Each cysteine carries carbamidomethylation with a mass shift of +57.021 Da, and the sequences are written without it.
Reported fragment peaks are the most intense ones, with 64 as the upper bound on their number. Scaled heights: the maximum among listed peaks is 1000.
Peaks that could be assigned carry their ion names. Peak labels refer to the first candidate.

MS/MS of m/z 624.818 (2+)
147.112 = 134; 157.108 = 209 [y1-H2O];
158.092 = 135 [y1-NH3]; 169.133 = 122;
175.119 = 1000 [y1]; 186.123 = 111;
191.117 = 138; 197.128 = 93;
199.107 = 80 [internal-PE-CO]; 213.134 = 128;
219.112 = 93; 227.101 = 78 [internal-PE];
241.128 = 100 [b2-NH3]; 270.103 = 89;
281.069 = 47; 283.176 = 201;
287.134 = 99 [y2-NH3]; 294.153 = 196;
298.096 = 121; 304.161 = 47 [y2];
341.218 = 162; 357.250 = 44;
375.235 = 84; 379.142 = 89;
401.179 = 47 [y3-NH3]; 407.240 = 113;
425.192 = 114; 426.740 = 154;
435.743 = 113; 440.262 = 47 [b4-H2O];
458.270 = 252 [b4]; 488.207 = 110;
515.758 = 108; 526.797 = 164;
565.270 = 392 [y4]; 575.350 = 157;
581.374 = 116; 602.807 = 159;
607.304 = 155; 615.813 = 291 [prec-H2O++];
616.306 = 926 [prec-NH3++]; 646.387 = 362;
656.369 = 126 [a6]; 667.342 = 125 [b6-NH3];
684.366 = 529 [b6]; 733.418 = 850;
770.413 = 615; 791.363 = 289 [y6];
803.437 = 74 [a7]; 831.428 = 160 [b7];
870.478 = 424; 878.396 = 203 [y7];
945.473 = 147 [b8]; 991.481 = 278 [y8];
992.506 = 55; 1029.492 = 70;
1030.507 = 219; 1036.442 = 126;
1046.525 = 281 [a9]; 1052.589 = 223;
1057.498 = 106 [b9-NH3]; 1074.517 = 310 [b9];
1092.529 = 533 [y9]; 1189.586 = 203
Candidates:
- RTLSPEFNER [very strong, 99%]
PTMs: none
Elemental formula: C53H85N17O18
Monoisotopic mass: 1247.6258 Da
Matched intensity: 52%
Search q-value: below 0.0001
Taxon: Homo sapiens
Precursor neutral mass: 1247.621 Da

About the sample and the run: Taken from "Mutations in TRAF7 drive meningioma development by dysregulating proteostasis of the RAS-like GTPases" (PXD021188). The sample comes from Homo sapiens. Tryptic digests of meningeal cells; about 3 µg peptides on an Ultimate 3000 RSLCnano with in-house C18 column and 140 min gradient, coupled to a Q Exactive HF; data-dependent top-16 acquisition, positive mode, HCD. Conditions of this sample: material: primary meningeal cells; extract: tryptic digest, total proteome. Protease used: trypsin. The mass spectrometer was Q Exactive HF.